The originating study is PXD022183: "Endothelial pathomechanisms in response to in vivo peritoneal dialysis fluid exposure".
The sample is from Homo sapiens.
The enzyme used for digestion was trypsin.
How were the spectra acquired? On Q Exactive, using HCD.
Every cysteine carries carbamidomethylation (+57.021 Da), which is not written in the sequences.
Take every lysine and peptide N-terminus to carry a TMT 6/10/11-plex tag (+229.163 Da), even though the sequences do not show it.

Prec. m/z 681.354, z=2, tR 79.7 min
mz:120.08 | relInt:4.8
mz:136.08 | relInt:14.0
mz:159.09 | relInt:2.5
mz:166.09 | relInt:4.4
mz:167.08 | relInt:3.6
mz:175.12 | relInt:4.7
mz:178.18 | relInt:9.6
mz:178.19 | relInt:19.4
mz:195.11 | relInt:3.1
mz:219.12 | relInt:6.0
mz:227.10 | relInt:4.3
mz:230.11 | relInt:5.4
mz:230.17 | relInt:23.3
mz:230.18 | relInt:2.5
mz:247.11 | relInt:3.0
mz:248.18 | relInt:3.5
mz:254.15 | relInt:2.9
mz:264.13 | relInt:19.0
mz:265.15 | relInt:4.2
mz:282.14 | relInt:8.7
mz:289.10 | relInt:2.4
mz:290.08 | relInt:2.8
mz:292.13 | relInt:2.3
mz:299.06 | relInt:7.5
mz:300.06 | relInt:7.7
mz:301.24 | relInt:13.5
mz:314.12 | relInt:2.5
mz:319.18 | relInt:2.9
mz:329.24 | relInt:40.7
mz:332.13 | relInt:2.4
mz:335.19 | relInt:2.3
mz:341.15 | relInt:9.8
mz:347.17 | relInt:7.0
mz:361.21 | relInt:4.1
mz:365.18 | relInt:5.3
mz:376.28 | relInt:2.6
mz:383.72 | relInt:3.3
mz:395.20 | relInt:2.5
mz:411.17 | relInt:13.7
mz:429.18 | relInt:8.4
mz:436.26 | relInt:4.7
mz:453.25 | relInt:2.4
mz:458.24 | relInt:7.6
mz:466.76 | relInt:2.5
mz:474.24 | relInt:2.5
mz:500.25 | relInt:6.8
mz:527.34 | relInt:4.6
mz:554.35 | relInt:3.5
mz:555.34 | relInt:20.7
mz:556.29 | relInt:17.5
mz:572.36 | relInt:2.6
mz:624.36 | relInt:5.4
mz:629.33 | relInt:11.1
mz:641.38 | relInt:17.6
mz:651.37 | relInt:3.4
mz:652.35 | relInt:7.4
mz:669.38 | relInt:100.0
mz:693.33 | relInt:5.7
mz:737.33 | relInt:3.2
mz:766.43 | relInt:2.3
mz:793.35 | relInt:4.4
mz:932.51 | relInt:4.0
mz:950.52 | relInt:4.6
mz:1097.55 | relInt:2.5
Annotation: 166.09 y1 | 265.15 y2 | 693.33 y6 | 329.24 b1 | 555.34 b3 | 669.38 b4 | 766.43 b5 | 950.52 b7 | 1097.55 b8 | 629.33 y6-CH4SO | 651.37 b4-H2O | 652.35 b4-NH3 | 932.51 b7-H2O | 301.24 a1 | 527.34 a3 | 641.38 a4 | 195.11 int(PP) | 219.12 int(M[+15.9949]V-CO) | 227.10 int(PE) | 247.11 int(M[+15.9949]V) | 264.13 int(PPS-H2O) | 282.14 int(PPS) | 314.12 int(PSM[+15.9949]-H2O) | 332.13 int(PSM[+15.9949]) | 341.15 int(PEN) | 429.18 int(PPSM[+15.9949]) | 120.08 imm. F | 230.17 intact tag
Candidate: VPENPPSM[+15.9949]VF (99%)
Mods: oxidation on M8
Calculated monoisotopic mass: 1360.6900 Da
Backbone bonds with an ion: 7 of 9
From protein: Transgelin (TAGLN, Q01995)
Position in protein: 79-88
Organism: Homo sapiens
Residues the ladder does not order: P2-E3, P6-S7